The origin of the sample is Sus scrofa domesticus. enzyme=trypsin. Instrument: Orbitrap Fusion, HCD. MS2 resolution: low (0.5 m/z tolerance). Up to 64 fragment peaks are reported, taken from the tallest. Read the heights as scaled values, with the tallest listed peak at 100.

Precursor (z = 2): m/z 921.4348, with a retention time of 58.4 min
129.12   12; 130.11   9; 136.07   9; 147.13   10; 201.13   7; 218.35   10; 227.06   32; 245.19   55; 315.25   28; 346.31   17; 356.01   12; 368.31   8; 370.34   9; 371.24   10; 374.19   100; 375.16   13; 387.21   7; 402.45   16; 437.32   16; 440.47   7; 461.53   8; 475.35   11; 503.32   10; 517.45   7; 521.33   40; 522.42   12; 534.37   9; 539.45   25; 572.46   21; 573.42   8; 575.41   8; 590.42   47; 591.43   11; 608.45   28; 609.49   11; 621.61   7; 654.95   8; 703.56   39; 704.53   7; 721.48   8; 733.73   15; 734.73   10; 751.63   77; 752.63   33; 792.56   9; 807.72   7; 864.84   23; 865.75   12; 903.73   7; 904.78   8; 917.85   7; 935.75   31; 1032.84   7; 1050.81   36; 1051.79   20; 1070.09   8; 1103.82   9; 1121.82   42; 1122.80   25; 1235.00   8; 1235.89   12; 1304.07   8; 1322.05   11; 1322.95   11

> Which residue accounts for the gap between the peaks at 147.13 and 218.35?
Taking the difference yields 71.22, in agreement with alanine (A), residue mass 71.04.

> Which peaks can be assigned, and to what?
y(1) +K	147.13
y(2) +A	218.35
y(3) +P	315.25
y(4) +S	402.45
y(5) +H	539.45
y(7) +PD	751.63
y(8) +L	864.84
y(9) +A	935.75
y(10) +D	1050.81
y(11) +A	1121.82
y(12) +L	1235.00
y(13) +S	1322.05
b(2) +[Acetyl]-SD	245.19
b(3) +E	374.19
b(4) +F	521.33
b(5) +S	608.45
b(6) +L	721.48
b(7) +A	792.56
y(2)-NH3	201.13
y(9)-H2O	917.85
y(10)-H2O	1032.84
y(11)-H2O	1103.82
b(4)-H2O	503.32
b(5)-H2O	590.42
b(6)-H2O	703.56
a(3)	346.31
b(3) iso1	375.16
b(4) iso1	522.42
b(5)-H2O iso1	591.43
b(5) iso1	609.49
b(6)-H2O iso1	704.53
y(7) iso1	752.63
y(8) iso1	865.75
y(10) iso1	1051.79
y(11) iso1	1122.80
y(13) iso1	1322.95

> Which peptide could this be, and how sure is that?
[Acetyl]-SDEFSLADALPDHSPAK
Estimated probability: 99%

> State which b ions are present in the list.
b2, b3, b4, b5, b6 and b7.